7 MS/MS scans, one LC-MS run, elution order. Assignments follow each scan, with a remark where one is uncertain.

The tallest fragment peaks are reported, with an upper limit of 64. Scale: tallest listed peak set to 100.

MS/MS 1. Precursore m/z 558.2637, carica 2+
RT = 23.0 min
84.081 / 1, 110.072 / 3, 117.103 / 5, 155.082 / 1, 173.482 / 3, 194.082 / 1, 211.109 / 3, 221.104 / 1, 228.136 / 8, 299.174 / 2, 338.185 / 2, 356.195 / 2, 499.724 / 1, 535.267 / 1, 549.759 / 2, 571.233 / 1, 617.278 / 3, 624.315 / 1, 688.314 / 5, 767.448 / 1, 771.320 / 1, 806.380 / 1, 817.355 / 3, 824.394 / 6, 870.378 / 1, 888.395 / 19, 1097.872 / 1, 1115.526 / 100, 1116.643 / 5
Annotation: 356.195 -> y3+ +HTV | 617.278 -> y6+ +GGM[Oxidation] | 688.314 -> y7+ +A | 817.355 -> y8+ +E | 888.395 -> y9+ +A | 228.136 -> b2+ +VQ | 299.174 -> b3+ +A | 499.724 -> b10++ | 338.185 -> y3-H2O+ | 624.315 -> y7-CH4SO+ | 824.394 -> y9-CH4SO+ | 870.378 -> y9-H2O+ | 211.109 -> b2-NH3+ | 1115.526 -> precursor+ | 110.072 -> Imm-H
What it could be:
* VQAEAGGM[Oxidation]HTV: 99%
Calculated monoisotopic mass: 1114.5077 Da

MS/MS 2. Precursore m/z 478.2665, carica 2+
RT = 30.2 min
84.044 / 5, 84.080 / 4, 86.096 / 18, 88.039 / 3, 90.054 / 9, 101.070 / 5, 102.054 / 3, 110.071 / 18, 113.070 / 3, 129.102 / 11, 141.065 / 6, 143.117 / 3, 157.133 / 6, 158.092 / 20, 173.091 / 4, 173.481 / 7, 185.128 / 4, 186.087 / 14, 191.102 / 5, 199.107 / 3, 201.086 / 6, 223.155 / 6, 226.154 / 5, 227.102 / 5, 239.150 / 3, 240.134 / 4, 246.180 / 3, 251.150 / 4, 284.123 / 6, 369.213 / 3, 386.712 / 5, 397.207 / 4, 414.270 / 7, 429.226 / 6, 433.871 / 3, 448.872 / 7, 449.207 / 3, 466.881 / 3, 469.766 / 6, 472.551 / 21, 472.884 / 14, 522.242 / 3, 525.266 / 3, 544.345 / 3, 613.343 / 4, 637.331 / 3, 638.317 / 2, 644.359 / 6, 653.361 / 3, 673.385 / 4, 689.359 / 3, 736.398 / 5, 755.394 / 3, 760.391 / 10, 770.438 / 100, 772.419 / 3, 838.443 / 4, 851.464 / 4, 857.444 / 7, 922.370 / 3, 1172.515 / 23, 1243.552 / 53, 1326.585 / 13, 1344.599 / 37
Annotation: 246.180 -> y2+ +KV | 544.345 -> y5+ +GIQ | 673.385 -> y6+ +E | 770.438 -> y7+ +P | 186.087 -> b2+ +NA | 838.443 -> b8+ | 158.092 -> a2+ | 284.123 -> internal PEG | 397.207 -> internal PEGI | 525.266 -> internal PEGIQ | 653.361 -> internal PEGIQK | 84.044 -> Imm-E-H2O | 84.080 -> Imm-K-NH3 | 86.096 -> Imm-L/I | 101.070 -> Imm-Q | 102.054 -> Imm-E
What it could be:
* NAPEGIQKV: 80%

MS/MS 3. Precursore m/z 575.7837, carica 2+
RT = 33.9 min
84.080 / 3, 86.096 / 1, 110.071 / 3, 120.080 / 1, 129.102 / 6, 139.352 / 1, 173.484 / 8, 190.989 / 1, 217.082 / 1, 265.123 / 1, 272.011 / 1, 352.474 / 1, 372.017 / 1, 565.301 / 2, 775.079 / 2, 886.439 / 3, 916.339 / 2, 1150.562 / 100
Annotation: -
What it could be: unassigned

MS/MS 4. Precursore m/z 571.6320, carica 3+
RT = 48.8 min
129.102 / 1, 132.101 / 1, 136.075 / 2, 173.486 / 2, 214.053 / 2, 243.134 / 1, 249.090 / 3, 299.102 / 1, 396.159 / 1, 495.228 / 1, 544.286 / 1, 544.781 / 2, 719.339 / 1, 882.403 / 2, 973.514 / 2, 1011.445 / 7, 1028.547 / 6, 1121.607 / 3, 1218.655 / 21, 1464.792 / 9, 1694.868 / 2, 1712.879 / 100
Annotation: 132.101 -> y1+ +L | 1121.607 -> y11+ | 1218.655 -> y12+ +P | 1464.792 -> y14+ +FV | 249.090 -> b2+ +TM[Oxidation] | 396.159 -> b3+ +F | 495.228 -> b4+ +V | 1712.879 -> precursor+
What it could be:
* TM[Oxidation]FVPPASAKQHGVNL: 90%
Calculated monoisotopic mass: 1711.8716 Da

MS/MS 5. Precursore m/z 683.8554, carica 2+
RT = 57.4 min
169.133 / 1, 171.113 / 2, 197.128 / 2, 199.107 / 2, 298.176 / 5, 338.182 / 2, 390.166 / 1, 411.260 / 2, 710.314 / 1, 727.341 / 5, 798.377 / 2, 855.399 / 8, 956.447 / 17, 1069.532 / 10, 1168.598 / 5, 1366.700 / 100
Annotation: -
What it could be: none found

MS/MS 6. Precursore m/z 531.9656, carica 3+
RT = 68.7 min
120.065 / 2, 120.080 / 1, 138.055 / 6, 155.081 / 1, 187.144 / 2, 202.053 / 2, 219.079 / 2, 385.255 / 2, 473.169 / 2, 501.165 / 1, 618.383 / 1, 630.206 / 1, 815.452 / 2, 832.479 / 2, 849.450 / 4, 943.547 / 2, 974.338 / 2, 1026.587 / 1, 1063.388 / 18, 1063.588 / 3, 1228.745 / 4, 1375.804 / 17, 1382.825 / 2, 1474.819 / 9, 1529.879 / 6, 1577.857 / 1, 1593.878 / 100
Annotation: 120.065 -> y1+ +T | 618.383 -> y6+ | 1228.745 -> y11+ | 1375.804 -> y12+ +F | 219.079 -> b2+ +AM[Oxidation] | 1474.819 -> b13+ | 155.081 -> b2-CH4SO+ | 1593.878 -> precursor+ | 120.080 -> Imm-F
What it could be:
* AM[Oxidation]FNIRNIGKTLVT: 90%
Calculated monoisotopic mass: 1592.8708 Da

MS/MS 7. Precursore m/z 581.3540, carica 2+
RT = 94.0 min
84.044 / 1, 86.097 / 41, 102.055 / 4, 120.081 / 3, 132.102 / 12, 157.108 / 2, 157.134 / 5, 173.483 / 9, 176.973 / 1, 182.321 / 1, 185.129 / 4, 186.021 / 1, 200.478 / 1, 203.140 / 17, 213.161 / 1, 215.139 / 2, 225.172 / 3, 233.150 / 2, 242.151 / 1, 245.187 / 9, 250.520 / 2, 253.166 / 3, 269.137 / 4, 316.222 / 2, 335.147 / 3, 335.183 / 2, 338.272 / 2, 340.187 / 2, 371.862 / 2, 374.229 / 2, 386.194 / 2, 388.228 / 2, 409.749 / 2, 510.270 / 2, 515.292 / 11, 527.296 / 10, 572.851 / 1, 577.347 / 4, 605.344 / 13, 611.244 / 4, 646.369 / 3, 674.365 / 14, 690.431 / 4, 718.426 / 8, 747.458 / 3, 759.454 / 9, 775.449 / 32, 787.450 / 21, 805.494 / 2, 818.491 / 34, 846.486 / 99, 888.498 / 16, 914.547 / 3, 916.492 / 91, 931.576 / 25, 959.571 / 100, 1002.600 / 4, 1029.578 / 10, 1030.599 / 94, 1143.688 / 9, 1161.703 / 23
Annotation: 132.102 -> y1+ +I | 203.140 -> y2+ +A | 316.222 -> y3+ +I | 605.344 -> b5+ | 718.426 -> b6+ +I | 775.449 -> b7+ +G | 388.228 -> b7++ | 846.486 -> b8+ +A | 959.571 -> b9+ +I | 1030.599 -> b10+ +A | 185.129 -> y2-H2O+ | 253.166 -> b2-NH3+ | 577.347 -> a5+ | 690.431 -> a6+ | 747.458 -> a7+ | 818.491 -> a8+ | 931.576 -> a9+ | 1161.703 -> precursor+ | 215.139 -> internal LT | 242.151 -> internal IGA | 86.097 -> Imm-L/I | 120.081 -> Imm-F
What it could be:
* RLTSFIGAIAI: 95%
Calculated monoisotopic mass: 1160.6917 Da

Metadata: The sample comes from Homo sapiens. Experimental condition: run type: fraction series; strain: SK-N-MC expressing HLA-A*02:01; material: cells; health: Ewing sarcoma; treatment: untreated; extract: HLA class I peptides (bb7.2 immunoprecipitation); fraction: 1. No protease was used to prepare these peptides. Run on Orbitrap Fusion.